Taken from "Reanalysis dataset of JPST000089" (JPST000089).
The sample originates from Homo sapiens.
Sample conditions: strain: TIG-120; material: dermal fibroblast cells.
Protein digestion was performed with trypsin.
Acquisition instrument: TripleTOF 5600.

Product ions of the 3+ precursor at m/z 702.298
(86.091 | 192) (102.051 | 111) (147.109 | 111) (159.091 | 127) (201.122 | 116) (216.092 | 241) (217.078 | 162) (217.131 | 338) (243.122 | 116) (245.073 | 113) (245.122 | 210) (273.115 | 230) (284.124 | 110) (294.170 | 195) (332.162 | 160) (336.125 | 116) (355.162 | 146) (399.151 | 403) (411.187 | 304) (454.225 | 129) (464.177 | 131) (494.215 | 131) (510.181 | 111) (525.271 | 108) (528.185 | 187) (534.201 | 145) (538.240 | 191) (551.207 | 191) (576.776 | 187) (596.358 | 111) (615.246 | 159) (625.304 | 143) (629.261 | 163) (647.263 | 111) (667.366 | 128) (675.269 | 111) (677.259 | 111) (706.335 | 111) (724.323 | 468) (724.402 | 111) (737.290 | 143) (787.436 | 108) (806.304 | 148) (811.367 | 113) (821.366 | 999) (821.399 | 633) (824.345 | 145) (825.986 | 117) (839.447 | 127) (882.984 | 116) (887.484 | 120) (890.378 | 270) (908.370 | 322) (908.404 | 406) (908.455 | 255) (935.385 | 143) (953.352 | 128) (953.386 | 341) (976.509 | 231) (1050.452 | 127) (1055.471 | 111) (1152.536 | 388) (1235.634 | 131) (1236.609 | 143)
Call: SQGYDWSEPFSPGEDEFK
Confidence: secure
Molecular formula: C95H125N21O34; Calculated mass: 2103.8698 Da; Intensity explained: 58%; Bonds covered: 13 of 17; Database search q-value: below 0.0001
Identified fragments:
147.109,y1
294.170,y2
538.240,y4
724.323,y6
821.366,y7
411.187,y7^2
908.404,y8
1055.471,y9
1152.536,y10
576.776,y10^2
216.092,b2
273.115,b3
551.207,b5
737.290,b6
824.345,b7
953.352,b8
1050.452,b9
890.378,y8-H2O
908.370,y15-NH3^2
534.201,b5-NH3
806.304,b7-H2O
935.385,b8-H2O
245.122,a3
217.078,internal SE
245.073,internal ED
284.124,internal PGE
332.162,internal PFS
399.151,internal PGED
464.177,internal QGYD
528.185,internal PGEDE
675.269,internal PGEDEF
159.091,immonium W